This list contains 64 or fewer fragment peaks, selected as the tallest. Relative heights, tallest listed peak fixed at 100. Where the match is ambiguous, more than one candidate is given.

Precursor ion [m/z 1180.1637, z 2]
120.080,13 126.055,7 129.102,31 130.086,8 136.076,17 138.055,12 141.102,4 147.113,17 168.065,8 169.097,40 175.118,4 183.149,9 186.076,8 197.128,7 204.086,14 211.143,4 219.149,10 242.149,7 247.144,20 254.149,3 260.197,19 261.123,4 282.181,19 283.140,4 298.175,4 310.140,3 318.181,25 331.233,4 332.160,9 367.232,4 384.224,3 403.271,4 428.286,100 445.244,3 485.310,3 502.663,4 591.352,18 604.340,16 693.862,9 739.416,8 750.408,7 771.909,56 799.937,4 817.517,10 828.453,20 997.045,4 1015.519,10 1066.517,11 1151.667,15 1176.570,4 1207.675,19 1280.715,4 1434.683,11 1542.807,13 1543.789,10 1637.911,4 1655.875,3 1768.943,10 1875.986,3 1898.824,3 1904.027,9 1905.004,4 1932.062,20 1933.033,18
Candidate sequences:
* [+57.0215]-VPISLSIDRLEFDLLYPAIK | likely
Observed mass: 2358.313 Da
What each peak is: 428.286 (y4+); 771.909 (b13++); 169.097 (PA internal); 129.102 (a1+); 828.453 (b14++); 1932.062 (b16+); 282.181 (PAI internal); 260.197 (y2+); 591.352 (y5+); 147.113 (y1+); 136.076 (Imm-Y); 1151.667 (b10+); 120.080 (Imm-F); 1542.807 (b13+); 817.517 (y7+); 183.149 (PI-CO internal); 332.160 (YPA internal); 130.086 (y1-NH3+); 739.416 (y12++); 331.233 (y3+); 1280.715 (b11+); 141.102 (PA-CO internal); 997.045 (y17++); 211.143 (PI internal); 261.123 (YP internal); 367.232 (b3+); 1637.911 (b14-H2O+); 298.175 (PIS internal); 1655.875 (b14+); 254.149 (b2+); 445.244 (LYPA internal)

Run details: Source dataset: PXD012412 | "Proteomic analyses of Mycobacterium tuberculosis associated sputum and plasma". Organisms in this study: Mycobacterium tuberculosis and Homo sapiens. Sample conditions: extract: FASP tryptic digest. The peptides result from digestion with trypsin. Note that the data were acquired on Q Exactive with HCD fragmentation.